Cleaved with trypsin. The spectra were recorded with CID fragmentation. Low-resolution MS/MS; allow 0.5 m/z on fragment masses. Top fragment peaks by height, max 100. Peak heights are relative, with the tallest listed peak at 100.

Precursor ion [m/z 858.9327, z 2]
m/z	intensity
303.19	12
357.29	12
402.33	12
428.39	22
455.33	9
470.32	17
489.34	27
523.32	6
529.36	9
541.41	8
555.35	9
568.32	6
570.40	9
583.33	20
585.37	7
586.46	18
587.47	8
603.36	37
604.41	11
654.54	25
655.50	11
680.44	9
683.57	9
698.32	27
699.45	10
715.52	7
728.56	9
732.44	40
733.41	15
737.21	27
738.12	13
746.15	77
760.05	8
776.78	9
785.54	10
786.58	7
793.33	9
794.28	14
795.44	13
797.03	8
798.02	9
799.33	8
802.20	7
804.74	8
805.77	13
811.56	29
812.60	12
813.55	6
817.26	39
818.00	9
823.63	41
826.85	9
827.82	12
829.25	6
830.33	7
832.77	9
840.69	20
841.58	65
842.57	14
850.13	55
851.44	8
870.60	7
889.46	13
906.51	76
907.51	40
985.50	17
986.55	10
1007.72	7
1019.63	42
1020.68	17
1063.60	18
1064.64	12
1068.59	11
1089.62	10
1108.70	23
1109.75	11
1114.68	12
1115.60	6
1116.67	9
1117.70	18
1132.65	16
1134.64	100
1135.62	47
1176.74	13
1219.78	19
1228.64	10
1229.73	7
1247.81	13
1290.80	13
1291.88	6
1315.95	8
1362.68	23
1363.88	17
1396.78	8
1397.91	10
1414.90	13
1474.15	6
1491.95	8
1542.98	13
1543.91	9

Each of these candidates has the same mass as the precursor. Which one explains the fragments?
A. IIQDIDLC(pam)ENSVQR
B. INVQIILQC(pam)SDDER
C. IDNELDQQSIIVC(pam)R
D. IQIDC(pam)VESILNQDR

A, i.e. IIQDIDLC(pam)ENSVQR.

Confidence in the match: strong, 90%
Fragment matches: 1134.64: y9, 746.15: y12^2, 906.51: y7, 850.13: parent-H2O^2, 1135.62: y9 13C, 1019.63: y8, 732.44: y6, 907.51: y7 13C, 603.36: y5, 811.56: b7, 698.32: b6, 489.34: y4, 1362.68: y11, 583.33: b5, 985.50: b8, 1363.88: y11 13C, 1020.68: y8 13C, 470.32: b4, 733.41: y6 13C, 1247.81: y10, 1414.90: b12, 889.46: y7-NH3, 812.60: b7 13C, 1114.68: b9, 402.33: y3, 303.19: y2, 604.41: y5 13C, 1228.64: b10, 699.45: b6 13C, 986.55: b8 13C, 555.35: a5, 680.44: b6-H2O, 1396.78: b12-H2O, 715.52: y6-NH3, 585.37: y5-H2O, 1115.60: b9 13C